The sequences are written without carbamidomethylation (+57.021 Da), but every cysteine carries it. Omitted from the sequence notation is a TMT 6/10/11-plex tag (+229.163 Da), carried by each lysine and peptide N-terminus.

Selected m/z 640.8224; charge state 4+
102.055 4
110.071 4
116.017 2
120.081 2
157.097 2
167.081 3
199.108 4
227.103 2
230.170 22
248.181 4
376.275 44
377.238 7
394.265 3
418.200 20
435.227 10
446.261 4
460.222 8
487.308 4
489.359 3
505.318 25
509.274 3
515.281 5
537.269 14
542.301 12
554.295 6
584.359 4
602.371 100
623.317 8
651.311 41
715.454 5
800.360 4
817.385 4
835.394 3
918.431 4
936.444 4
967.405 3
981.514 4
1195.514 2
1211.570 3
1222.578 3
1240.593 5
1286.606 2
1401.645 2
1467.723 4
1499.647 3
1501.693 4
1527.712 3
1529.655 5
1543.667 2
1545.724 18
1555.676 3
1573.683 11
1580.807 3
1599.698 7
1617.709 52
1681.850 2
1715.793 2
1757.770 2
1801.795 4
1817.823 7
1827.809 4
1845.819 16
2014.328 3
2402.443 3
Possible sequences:
1) FCNPSTLNISTDVEIPEK, carrying a calcium ion in place of two protons (+37.947 Da) at an undetermined site, probable, 90%
Organism: Staphylococcus aureus
Identified fragments: 376.275 (y1); 505.318 (y2); 602.371 (y3); 715.454 (y4); 377.238 (b1); 537.269 (b2); 651.311 (b3); 835.394 (b5); 936.444 (b6); 1617.709 (b12); 1845.819 (b14); 487.308 (y2-H2O); 584.359 (y3-H2O); 817.385 (b5-H2O); 918.431 (b6-H2O); 1599.698 (b12-H2O); 1827.809 (b14-H2O); 509.274 (a2); 623.317 (a3); 1817.823 (a14); 199.108 (internal PE-CO); 227.103 (internal PE); 102.055 (immonium E); 120.081 (immonium F); 230.170 (cleaved tag)

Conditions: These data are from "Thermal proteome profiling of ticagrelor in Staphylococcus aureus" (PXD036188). The sample was prepared from Staphylococcus aureus. Cells or lysate treated with ticagrelor doses, heated across a temperature range; soluble protein collected, processed by modified SP3, trypsin-digested, TMT-labelled, analysed by shotgun LC-MS/MS on a Q Exactive Orbitrap. Conditions of this sample: tmt mix: ticagrelor doses and temperatures (2D thermal proteome profiling). Digest: trypsin. Instrument for these spectra: Q Exactive.